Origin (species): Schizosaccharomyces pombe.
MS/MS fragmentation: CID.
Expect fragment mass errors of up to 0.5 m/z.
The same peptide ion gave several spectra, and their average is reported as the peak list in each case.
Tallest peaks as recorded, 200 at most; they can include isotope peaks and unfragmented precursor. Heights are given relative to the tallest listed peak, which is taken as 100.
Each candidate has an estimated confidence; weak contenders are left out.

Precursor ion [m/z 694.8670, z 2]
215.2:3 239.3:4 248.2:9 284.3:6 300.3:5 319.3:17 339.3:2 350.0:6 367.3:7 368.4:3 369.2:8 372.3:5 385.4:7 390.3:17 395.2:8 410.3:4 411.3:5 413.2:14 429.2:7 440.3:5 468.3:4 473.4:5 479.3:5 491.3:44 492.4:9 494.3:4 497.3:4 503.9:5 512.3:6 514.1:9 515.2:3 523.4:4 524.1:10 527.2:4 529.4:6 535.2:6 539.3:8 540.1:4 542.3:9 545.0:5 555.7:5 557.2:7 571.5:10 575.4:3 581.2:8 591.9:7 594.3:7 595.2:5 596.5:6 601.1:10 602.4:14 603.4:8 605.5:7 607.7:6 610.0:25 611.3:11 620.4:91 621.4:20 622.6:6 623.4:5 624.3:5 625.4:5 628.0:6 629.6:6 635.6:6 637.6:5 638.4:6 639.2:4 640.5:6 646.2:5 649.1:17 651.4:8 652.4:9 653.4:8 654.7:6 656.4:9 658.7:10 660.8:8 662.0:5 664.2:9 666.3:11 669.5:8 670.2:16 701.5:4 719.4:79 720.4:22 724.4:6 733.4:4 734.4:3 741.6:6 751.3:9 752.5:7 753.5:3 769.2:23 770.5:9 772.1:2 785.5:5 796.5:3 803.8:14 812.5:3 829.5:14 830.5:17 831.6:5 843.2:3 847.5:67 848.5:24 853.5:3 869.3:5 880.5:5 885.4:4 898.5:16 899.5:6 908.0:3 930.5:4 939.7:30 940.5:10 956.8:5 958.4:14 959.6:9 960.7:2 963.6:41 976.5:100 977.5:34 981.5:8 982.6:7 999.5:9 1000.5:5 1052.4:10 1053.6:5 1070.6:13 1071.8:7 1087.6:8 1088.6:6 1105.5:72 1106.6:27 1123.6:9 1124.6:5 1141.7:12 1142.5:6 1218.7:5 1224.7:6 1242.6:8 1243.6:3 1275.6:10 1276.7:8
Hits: {"LGIEEQVETAATK": 0.99}
Modified residues: none; Formula: C59H101N15O23; Protein: Uncharacterized protein C530.07c (SPBC530.07c, O59743); Position in protein: 12-24
Explained peaks: 248.2 y2; 284.3 b3; 319.3 y3; 390.3 y4; 395.2 b4-H2O; 413.2 b4; 491.3 y5; 492.4 y5 M+1; 542.3 b5; 610.0 y11 2+; 620.4 y6; 621.4 y6 M+1; 652.4 b6-H2O; 719.4 y7; 720.4 y7 M+1; 829.5 y8-H2O; 847.5 y8; 848.5 y8 M+1; 880.5 b8-H2O; 898.5 b8; 899.5 b8 M+1; 976.5 y9; 977.5 y9 M+1; 981.5 b9-H2O; 999.5 b9; 1000.5 b9 M+1; 1070.6 b10; 1087.6 y10-H2O; 1105.5 y10; 1106.6 y10 M+1; 1123.6 b11-H2O; 1141.7 b11; 1142.5 b11 M+1; 1218.7 y11; 1224.7 b12-H2O; 1242.6 b12; 1243.6 b12 M+1; 1275.6 y12; 1276.7 y12 M+1